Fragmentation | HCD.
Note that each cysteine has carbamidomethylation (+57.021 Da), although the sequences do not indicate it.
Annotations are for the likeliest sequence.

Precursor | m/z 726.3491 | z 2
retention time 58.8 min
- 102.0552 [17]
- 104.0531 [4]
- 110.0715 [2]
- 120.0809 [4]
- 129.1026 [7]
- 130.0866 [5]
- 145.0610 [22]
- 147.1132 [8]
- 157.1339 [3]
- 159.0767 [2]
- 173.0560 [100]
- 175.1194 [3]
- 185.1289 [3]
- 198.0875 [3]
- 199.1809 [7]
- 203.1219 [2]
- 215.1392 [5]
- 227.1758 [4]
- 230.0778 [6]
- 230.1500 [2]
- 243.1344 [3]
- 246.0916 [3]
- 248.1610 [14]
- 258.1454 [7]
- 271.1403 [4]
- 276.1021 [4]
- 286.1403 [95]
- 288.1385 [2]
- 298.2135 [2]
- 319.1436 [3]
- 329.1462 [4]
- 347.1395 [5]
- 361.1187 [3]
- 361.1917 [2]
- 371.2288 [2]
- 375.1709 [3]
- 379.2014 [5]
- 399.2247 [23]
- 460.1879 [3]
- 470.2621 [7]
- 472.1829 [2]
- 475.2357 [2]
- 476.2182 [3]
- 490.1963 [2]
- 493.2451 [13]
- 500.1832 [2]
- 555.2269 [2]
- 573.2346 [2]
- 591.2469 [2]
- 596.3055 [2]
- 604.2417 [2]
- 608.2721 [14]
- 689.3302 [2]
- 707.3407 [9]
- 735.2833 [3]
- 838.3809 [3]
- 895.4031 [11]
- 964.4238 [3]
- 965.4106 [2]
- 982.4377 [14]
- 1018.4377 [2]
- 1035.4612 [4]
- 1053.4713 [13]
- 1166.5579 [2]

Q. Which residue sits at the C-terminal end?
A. That is lysine (K).

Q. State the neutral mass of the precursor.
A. 1450.684 Da. Working: subtract the proton mass 1.00728 from the m/z, then multiply by 2.

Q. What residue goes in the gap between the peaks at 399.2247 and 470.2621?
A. The match is alanine (A): gap 71.0374, residue mass 71.0371.

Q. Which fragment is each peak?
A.
147.1132,y1
248.1610,y2
379.2014,y3
493.2451,y4
608.2721,y5
707.3407,y6
838.3809,y7
895.4031,y8
982.4377,y9
1053.4713,y10
1166.5579,y11
173.0560,b1
286.1403,b2
399.2247,b3
470.2621,b4
129.1026,y1-18
130.0866,y1-17
230.1500,y2-18
361.1917,y3-18
475.2357,y4-18
476.2182,y4-17
591.2469,y5-17
689.3302,y6-18
964.4238,y9-18
965.4106,y9-17
1035.4612,y10-18
596.3055,b6-18
145.0610,a1
258.1454,a2
371.2288,a3
157.1339,internal LA-28
159.0767,internal AS
185.1289,internal LA
199.1809,internal LL-28
227.1758,internal LL
230.0778,internal DN
246.0916,internal NM
276.1021,internal SGM
288.1385,internal GMV
298.2135,internal LLA
329.1462,internal VDN
347.1395,internal NMT
361.1187,internal DNM
375.1709,internal SGMV
460.1879,internal MVDN
102.0552,immonium E
104.0531,immonium M

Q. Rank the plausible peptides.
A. (carb)-ELLASGMVDNMTK
Confidence: very high, 99%